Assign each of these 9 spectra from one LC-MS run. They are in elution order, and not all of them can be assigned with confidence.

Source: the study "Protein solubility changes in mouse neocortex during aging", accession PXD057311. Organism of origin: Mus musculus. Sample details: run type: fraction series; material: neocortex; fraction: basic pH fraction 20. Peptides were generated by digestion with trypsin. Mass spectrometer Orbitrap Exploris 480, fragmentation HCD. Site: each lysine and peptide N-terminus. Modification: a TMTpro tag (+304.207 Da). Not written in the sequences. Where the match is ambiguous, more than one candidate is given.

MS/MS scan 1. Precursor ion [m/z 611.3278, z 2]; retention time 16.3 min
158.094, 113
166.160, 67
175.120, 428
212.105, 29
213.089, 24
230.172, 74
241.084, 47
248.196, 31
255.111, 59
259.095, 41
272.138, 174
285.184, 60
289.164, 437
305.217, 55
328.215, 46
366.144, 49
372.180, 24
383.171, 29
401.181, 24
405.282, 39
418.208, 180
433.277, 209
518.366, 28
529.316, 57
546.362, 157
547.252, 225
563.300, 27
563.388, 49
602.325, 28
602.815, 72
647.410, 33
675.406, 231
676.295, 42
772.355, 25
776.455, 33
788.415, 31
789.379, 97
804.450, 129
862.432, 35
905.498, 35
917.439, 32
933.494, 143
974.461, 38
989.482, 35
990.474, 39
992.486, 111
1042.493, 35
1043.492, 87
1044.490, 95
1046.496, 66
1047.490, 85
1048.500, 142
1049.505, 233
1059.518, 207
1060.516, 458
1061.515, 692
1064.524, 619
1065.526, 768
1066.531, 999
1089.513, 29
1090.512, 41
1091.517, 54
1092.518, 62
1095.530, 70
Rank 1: QLEEENR
P(correct): 0.65
Next best: QIEEENR (0.35)
These differ only by I and L, which have the same mass.
Precursor neutral mass: 1220.641 Da
Annotated peaks for the first candidate: 289.164 (y2), 175.120 (y1), 675.406 (b3), 547.252 (y4), 433.277 (b1), 418.208 (y3), 272.138 (y2-17), 546.362 (b2), 933.494 (b5), 804.450 (b4), 158.094 (y1-17), 789.379 (y6), 602.815 (p-17(2+)), 305.217 (whole tag), 676.295 (y5), 405.282 (a1), 905.498 (a5), 647.410 (a3), 776.455 (a4), 602.325 (p-18(2+)), 518.366 (a2), 772.355 (y6-17), 401.181 (y3-17), 372.180 (int. LEE)

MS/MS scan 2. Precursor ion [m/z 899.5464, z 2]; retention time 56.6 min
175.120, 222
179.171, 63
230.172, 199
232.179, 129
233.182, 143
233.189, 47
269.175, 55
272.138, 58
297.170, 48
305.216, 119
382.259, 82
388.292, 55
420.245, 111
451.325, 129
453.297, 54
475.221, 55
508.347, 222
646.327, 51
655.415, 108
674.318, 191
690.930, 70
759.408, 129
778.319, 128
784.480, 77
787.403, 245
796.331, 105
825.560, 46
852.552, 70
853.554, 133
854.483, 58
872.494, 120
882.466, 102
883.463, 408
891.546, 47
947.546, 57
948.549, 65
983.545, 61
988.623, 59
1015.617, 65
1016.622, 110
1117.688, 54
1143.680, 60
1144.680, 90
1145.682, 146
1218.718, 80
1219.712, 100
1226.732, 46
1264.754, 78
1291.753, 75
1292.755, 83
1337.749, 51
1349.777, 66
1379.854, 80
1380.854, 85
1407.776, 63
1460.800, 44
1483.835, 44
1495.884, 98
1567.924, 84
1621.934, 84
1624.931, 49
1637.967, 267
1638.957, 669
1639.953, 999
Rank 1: DKYQFGK
P(correct): 0.90
Theoretical neutral mass: 1797.0607 Da
Error: +9.8 ppm
Cleavages seen: 6 of 6
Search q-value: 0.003
Precursor neutral mass: 1797.078 Da
Annotated peaks: 508.347 (y2), 451.325 (y1), 305.216 (whole tag), 420.245 (b1), 655.415 (y3), 852.552 (b2), 1015.617 (b3), 1143.680 (b4)

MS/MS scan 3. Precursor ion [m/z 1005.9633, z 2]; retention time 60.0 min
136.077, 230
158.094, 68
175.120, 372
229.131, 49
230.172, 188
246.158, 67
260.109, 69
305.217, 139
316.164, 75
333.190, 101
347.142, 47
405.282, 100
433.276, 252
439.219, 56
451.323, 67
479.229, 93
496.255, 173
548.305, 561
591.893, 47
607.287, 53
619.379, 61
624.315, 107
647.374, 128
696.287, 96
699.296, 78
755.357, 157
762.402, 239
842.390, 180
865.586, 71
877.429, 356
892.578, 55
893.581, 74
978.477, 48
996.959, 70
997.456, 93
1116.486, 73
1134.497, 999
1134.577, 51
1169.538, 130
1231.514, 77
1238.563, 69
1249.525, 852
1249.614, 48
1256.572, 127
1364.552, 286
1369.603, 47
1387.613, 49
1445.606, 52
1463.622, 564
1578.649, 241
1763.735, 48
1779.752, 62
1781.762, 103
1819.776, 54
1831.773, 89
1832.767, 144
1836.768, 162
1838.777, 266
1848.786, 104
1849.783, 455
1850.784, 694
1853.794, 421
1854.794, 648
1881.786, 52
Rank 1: QDVDDEYSMQYSAR
P(correct): 0.99
Theoretical neutral mass: 2009.8961 Da
Error: +7.9 ppm
Cleavages seen: 12 of 13
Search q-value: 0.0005
Precursor neutral mass: 2009.912 Da
Annotated peaks: 1134.497 (y9), 1249.525 (y10), 1463.622 (y12), 548.305 (b2), 175.120 (y1), 877.429 (b5), 1364.552 (y11), 433.276 (b1), 1578.649 (y13), 762.402 (b4), 136.077 (imm. Y), 842.390 (y7), 496.255 (y4), 755.357 (y6), 305.217 (whole tag), 1169.538 (b7), 647.374 (b3), 1256.572 (b8), 624.315 (y5), 333.190 (y3), 405.282 (a1), 479.229 (y4-17), 997.456 (p-17(2+)), 1231.514 (y10-18), 316.164 (y3-17), 1116.486 (y9-18), 996.959 (p-18(2+)), 1238.563 (b8-18), 260.109 (int. MQ), 158.094 (y1-17), 246.158 (y2), 619.379 (a3), 1819.776 (b13-17), 607.287 (y5-17), 1445.606 (y12-18), 1387.613 (b9), 229.131 (y2-17), 347.142 (int. SMQ), 1369.603 (b9-18)

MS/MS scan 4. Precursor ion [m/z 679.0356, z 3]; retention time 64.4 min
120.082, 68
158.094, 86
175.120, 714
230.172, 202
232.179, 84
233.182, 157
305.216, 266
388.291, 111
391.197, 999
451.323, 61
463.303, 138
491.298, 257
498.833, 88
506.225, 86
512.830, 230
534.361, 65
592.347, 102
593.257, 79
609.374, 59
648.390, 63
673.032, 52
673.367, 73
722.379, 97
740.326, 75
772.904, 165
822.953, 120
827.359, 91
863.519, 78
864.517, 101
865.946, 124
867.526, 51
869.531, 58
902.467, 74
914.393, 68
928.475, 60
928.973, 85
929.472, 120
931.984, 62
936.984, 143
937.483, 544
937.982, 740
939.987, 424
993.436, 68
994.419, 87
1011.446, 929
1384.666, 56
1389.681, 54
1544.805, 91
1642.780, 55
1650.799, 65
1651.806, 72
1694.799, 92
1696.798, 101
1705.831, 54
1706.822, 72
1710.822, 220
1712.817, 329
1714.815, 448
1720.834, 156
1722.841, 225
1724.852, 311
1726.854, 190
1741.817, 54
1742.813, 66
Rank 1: WTKPSSFSDSER
P(correct): 0.99
Theoretical neutral mass: 2034.0667 Da
Error: +8.9 ppm
Cleavages seen: 10 of 11
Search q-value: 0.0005
Precursor neutral mass: 2034.085 Da
Annotated peaks: 391.197 (y3), 1011.446 (y9), 175.120 (y1), 305.216 (whole tag), 491.298 (b1), 512.830 (b3(2+)), 772.904 (y11(2+)), 463.303 (a1), 822.953 (b9(2+)), 592.347 (b2), 722.379 (y10(2+)), 1544.805 (y11), 827.359 (y7), 994.419 (y9-17), 158.094 (y1-17), 506.225 (y4), 593.257 (y5), 740.326 (y6), 673.367 (p-18(3+)+i), 120.082 (imm. F), 914.393 (y8), 993.436 (y9-18), 534.361 (int. TK), 648.390 (b6(2+)), 673.032 (p-18(3+))

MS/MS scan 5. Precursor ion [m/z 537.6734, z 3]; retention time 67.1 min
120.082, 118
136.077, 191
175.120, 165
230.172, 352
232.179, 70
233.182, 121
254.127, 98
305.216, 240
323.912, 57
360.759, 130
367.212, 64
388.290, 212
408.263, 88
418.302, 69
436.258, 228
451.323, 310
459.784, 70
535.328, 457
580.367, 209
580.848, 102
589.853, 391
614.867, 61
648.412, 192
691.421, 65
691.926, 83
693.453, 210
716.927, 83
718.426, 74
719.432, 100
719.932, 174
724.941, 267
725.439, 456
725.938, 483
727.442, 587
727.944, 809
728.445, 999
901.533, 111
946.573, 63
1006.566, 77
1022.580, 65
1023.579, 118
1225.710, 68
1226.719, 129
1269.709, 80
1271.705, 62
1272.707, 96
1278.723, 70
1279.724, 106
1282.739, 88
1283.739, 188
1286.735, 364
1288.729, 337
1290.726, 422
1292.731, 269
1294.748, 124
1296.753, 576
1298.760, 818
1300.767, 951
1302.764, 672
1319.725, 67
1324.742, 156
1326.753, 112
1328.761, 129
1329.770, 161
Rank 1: MVINRLEK
P(correct): 0.90
Theoretical neutral mass: 1609.9835 Da
Error: +9.2 ppm
Cleavages seen: 6 of 7
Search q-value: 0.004
Precursor neutral mass: 1609.998 Da
Annotated peaks: 535.328 (b2), 451.323 (y1), 305.216 (whole tag), 436.258 (b1), 693.453 (y3), 580.367 (y2), 648.412 (b3), 901.533 (b5-17), 580.848 (b7(2+)), 408.263 (a1), 459.784 (b5(2+)), 946.573 (y5-17)

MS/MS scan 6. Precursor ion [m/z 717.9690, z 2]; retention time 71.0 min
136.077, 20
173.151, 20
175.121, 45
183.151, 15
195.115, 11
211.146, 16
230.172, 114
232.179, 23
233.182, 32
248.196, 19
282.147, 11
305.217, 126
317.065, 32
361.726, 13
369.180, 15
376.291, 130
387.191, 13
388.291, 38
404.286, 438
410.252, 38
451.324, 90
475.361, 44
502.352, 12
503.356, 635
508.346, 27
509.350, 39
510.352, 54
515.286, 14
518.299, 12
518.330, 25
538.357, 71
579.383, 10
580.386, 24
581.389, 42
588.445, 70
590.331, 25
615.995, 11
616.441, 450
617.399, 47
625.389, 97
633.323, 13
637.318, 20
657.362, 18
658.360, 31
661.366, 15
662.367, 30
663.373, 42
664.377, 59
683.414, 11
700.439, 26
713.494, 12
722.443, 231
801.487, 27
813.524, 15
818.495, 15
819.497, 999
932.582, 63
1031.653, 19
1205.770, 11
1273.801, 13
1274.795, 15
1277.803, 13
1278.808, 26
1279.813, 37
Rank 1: VVIPPSSK
P(correct): 0.99
Theoretical neutral mass: 1433.9103 Da
Error: +9.2 ppm
Cleavages seen: 7 of 7
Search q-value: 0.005
Precursor neutral mass: 1433.923 Da
Annotated peaks: 819.497 (y5), 503.356 (b2), 616.441 (b3), 404.286 (b1), 722.443 (y4), 376.291 (a1), 305.217 (whole tag), 625.389 (y3), 451.324 (y1), 538.357 (y2), 588.445 (a3), 932.582 (y6), 475.361 (a2), 410.252 (y5(2+)), 801.487 (y5-18), 1031.653 (y7), 211.146 (int. IP), 369.180 (int. PPSS), 183.151 (int. IP-28), 361.726 (y4(2+)), 713.494 (b4), 282.147 (int. PPS), 195.115 (int. PP)

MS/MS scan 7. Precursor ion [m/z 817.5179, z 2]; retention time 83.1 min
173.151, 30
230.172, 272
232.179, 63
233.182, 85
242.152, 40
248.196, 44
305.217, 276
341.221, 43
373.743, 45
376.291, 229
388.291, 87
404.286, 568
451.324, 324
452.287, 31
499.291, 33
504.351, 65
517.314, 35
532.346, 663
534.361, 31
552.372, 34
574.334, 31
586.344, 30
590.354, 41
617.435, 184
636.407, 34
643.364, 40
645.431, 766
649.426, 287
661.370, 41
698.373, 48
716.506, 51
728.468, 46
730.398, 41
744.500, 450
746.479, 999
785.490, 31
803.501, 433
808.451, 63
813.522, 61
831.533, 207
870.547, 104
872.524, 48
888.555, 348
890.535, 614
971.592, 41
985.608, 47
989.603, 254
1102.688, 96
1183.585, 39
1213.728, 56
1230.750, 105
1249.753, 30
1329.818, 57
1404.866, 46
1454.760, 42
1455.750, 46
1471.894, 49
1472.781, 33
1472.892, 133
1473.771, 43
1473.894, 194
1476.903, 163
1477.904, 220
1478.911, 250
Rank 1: VQLVSGPPTK
P(correct): 0.99
Theoretical neutral mass: 1633.0060 Da
Error: +9.3 ppm
Cleavages seen: 9 of 9
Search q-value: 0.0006
Precursor neutral mass: 1633.021 Da
Annotated peaks: 746.479 (y4), 645.431 (b3), 532.346 (b2), 890.535 (y6), 404.286 (b1), 744.500 (b4), 803.501 (y5), 888.555 (b6), 451.324 (y1), 649.426 (y3), 305.217 (whole tag), 989.603 (y7), 376.291 (a1), 831.533 (b5), 617.435 (a3), 1230.750 (y9), 870.547 (b6-18), 1102.688 (y8), 504.351 (a2), 813.522 (b5-18), 1213.728 (y9-17), 716.506 (a4), 872.524 (y6-18), 985.608 (b7), 728.468 (y4-18), 341.221 (int. QLV), 971.592 (y7-18), 242.152 (int. QL), 552.372 (y2), 785.490 (y5-18), 534.361 (y2-18)

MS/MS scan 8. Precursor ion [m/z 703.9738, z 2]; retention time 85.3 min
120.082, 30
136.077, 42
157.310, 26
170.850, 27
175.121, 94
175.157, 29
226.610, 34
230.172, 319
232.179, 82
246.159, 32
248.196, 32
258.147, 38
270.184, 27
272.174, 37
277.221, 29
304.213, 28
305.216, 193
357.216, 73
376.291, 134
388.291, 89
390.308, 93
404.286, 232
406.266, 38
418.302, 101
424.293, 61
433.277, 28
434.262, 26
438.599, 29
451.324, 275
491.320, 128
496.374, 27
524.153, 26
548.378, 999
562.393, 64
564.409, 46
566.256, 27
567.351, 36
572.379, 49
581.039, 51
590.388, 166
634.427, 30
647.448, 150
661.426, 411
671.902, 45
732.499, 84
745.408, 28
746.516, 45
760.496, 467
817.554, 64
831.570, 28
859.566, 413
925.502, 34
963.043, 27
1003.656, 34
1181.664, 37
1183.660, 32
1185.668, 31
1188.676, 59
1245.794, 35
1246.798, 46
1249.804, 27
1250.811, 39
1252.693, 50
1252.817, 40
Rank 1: VSVAVVPK
P(correct): 0.99
Theoretical neutral mass: 1405.9154 Da
Error: +12.5 ppm
Cleavages seen: 7 of 7
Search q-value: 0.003
Precursor neutral mass: 1405.933 Da
Annotated peaks: 548.378 (y2), 760.496 (b5), 859.566 (b6), 661.426 (b4), 451.324 (y1), 404.286 (b1), 305.216 (whole tag), 590.388 (b3), 647.448 (y3), 376.291 (a1), 491.320 (b2), 732.499 (a5), 357.216 (int. SVAV), 562.393 (a3), 817.554 (y5), 572.379 (b3-18), 746.516 (y4), 258.147 (int. SVA), 1003.656 (y7), 831.570 (a6), 270.184 (int. VAV)

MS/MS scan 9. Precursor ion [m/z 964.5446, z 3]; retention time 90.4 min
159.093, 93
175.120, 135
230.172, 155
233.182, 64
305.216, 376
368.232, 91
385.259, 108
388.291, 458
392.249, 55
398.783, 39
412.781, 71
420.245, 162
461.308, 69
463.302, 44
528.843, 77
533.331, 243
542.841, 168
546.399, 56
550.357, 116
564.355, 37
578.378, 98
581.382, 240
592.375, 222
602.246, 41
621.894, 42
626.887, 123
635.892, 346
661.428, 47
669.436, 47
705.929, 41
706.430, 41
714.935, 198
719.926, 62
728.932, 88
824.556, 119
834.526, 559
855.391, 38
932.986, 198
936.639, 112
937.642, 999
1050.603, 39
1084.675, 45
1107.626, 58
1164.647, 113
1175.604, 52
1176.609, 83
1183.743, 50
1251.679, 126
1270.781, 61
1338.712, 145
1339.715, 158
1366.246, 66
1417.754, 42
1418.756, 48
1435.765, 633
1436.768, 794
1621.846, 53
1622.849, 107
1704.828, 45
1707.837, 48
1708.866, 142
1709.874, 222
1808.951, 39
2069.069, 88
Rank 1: SKPYVSWPSSGGSEPGVPVPLR
P(correct): 0.99
Theoretical neutral mass: 2890.5838 Da
Error: +9.7 ppm
Cleavages seen: 16 of 21
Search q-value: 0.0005
Precursor neutral mass: 2890.612 Da
Annotated peaks: 1436.768 (y15+i), 1435.765 (y15), 834.526 (y8), 305.216 (whole tag), 635.892 (b6(2+)), 581.382 (y5), 592.375 (b5(2+)), 1709.874 (y17+i), 542.841 (b4(2+)), 1339.715 (y14+i), 1338.712 (y14), 1708.866 (y17), 175.120 (y1), 1251.679 (y13), 626.887 (b6-18(2+)), 824.556 (b2), 1164.647 (y12), 385.259 (y3), 159.093 (imm. W), 368.232 (y3-17), 728.932 (b7(2+)), 412.781 (b2(2+)), 461.308 (b3(2+)), 719.926 (b7-18(2+)), 1270.781 (b6), 1107.626 (y11), 392.249 (b1), 1621.846 (y16), 1183.743 (b5), 1418.756 (y15-18+i), 1084.675 (b4), 1417.754 (y15-18), 1050.603 (y10), 564.355 (y5-17)